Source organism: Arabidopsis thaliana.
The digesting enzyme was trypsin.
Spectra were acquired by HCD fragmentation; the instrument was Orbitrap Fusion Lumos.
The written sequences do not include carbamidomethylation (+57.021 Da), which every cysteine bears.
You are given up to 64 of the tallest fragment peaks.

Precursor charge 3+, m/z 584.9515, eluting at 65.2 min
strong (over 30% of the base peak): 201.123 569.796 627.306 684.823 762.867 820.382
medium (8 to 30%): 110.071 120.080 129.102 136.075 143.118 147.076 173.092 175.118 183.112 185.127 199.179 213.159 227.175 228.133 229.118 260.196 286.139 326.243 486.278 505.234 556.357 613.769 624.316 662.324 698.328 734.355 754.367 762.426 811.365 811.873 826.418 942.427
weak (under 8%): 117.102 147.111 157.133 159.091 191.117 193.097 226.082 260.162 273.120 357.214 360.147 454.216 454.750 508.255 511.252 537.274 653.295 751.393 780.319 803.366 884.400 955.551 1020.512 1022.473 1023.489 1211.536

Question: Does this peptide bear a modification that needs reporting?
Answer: None.

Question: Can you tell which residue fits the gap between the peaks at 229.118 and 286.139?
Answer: The observed gap, 57.021, agrees with the residue mass of glycine (G), 57.021.

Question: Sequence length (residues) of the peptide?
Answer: The peptide is 15 residues long.

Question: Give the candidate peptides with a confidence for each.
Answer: LDGVDDTEEYLATRR (firm, 99%)

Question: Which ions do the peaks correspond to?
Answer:
immonium Y	136.075
internal LA-CO	157.133
internal AT	173.092
y1	175.118
internal LA	185.127
a2	201.123
b2	229.118
b3	286.139
y7 2+	454.750
y4-NH3	486.278
y9 2+	569.796
y10 2+	627.306
y11 2+	684.823
y12 2+	734.355
y6-NH3	762.426
y13 2+	762.867
y14-NH3 2+	811.873
y14 2+	820.382
y8-NH3	1020.512